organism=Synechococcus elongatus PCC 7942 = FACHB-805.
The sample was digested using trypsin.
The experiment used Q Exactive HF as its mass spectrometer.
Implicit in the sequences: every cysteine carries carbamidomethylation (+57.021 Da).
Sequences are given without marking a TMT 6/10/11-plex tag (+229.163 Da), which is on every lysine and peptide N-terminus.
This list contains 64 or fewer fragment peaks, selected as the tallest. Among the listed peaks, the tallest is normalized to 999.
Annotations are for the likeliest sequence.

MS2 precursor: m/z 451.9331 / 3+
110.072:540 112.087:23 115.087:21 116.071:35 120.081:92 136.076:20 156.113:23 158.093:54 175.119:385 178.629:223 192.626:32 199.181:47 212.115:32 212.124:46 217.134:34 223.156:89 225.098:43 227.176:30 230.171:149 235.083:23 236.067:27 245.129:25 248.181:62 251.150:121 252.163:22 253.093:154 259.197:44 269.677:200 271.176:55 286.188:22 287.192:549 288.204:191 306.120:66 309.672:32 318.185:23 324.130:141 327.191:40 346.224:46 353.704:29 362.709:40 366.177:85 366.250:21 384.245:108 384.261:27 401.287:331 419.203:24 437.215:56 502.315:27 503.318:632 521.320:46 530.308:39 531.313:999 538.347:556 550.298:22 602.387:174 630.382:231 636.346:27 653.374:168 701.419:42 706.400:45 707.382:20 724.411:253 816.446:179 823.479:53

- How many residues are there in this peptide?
  Peptide length = 10 residues.

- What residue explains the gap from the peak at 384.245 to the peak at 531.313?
  Observed 147.068, residue mass 147.068, matched to phenylalanine (F).

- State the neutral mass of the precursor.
  1352.777 Da; that is (m/z − 1.00728) times 3.

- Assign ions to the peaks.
  110.07 immonium H
112.09 immonium R-NH3
120.08 immonium F
158.09 y1-NH3
175.12 y1
199.18 int(LL-CO)
217.13 int(PF-CO)
223.16 int(HL-CO)
225.10 int(DH-CO)
227.18 int(LL)
230.17 whole tag
245.13 int(PF)
251.15 int(HL)
253.09 int(DH)
259.20 a1
269.68 y4²⁺
271.18 y2-NH3
287.19 b1
288.20 y2
318.19 y5-H2O²⁺
324.13 int(ADH)
327.19 y5²⁺
353.70 y6-H2O²⁺
362.71 y6²⁺
366.18 int(DHL)
384.25 b2
384.26 y3-NH3
401.29 y3
437.22 int(ADHL)
503.32 a3
521.32 y4-NH3
531.31 b3
538.35 y4
602.39 a4
630.38 b4
636.35 y5-NH3
653.37 y5
701.42 b5
706.40 y6-H2O
707.38 y6-NH3
724.41 y6
816.45 b6
823.48 y7

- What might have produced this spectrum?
  #1 GPFVADHLLR - 99%

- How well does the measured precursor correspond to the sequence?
  The theoretical value, m/z 451.9329, yields a relative error of +0.5 ppm.

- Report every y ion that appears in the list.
  y1, y2, y3, y4, y5, y6 and y7.